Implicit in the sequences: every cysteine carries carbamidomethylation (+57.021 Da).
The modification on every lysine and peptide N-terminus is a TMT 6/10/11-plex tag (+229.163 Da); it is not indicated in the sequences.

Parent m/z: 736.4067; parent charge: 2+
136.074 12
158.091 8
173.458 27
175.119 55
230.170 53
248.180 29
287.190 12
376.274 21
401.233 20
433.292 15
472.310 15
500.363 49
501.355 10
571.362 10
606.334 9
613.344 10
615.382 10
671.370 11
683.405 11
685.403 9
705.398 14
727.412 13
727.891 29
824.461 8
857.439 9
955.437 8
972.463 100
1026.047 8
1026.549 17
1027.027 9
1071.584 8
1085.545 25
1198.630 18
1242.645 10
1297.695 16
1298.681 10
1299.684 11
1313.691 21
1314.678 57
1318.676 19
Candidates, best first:
1) GNVGNGEDILVR (99%)
PTMs: only the fixed ones | Elemental formula: C59[13C]4H107N18[15N]O21 | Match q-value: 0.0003 | Observed mass: 1470.799 Da | Order not fixed by the main ion series: V3-N5, G6-E7
Peak assignments:
972.463 → b8
175.119 → y1
230.170 → cleaved tag
500.363 → y4
727.891 → p-17(2+)
1085.545 → b9
401.233 → b2
1198.630 → b10
1297.695 → b11
472.310 → a3
727.412 → p-18(2+)
287.190 → b1
671.370 → b5
615.382 → y5
857.439 → b7
955.437 → b8-17
1071.584 → y10
158.091 → y1-17

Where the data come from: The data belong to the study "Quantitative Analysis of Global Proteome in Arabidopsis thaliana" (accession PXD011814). The sample under study is from Arabidopsis thaliana. Liquid nitrogen grinding, urea lysis, TCA precipitation, trypsin digestion, TMT 6-plex labelling, high pH RP-HPLC into 18 fractions, nanoLC-MS/MS on Q Exactive with EASY-nLC 1000. The proteins had been digested by trypsin. The instrument was Q Exactive, and the fragmentation method was HCD.